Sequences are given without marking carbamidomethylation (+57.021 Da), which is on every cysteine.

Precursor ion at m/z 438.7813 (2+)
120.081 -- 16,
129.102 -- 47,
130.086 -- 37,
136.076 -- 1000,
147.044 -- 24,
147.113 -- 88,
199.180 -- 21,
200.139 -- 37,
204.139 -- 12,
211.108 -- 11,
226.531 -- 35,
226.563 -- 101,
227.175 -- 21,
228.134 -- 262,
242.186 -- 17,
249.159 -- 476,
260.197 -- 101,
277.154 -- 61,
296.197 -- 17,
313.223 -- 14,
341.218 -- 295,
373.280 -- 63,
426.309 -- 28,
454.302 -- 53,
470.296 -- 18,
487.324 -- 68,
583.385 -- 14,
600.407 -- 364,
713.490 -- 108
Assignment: YILNLLK
Reliability: good, 90%
Could also be: YILNIIK - speculative, 10%
PTMs: none | Precursor error: +0.0 ppm | Intensity explained: 92% | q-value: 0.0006 | Protein match: M18 family aminopeptidase (CBS1_02125, A0ABX5QQN0) | Protein's organism: Fervidobacterium changbaicum | Observed mass: 875.548 Da
Matched peaks for the leading candidate: {"147.11": "y1", "260.20": "y2", "373.28": "y3", "487.32": "y4", "600.41": "y5", "713.49": "y6", "277.15": "b2", "129.10": "y1-H2O", "130.09": "y1-NH3", "242.19": "y2-H2O", "470.30": "y4-NH3", "583.39": "y5-NH3", "249.16": "a2", "199.18": "int IL-CO", "200.14": "int LN-CO", "227.18": "int IL", "228.13": "int LN", "341.22": "int ILN", "454.30": "int ILNL", "136.08": "immonium Y"}

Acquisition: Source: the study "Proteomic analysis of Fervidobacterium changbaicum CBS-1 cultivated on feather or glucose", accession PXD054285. The sample was taken from Fervidobacterium changbaicum. Comparative shotgun proteomics of the thermophilic bacterium Fervidobacterium changbaicum CBS-1 grown anaerobically on chicken feather or glucose as sole carbon source. Cellular proteome and exoproteome were analysed to find enzymes involved in feather keratin degradation. Sample details: strain: CBS-1; genome: CP026721. Digestion protease: trypsin. Measured on Orbitrap Exploris 480.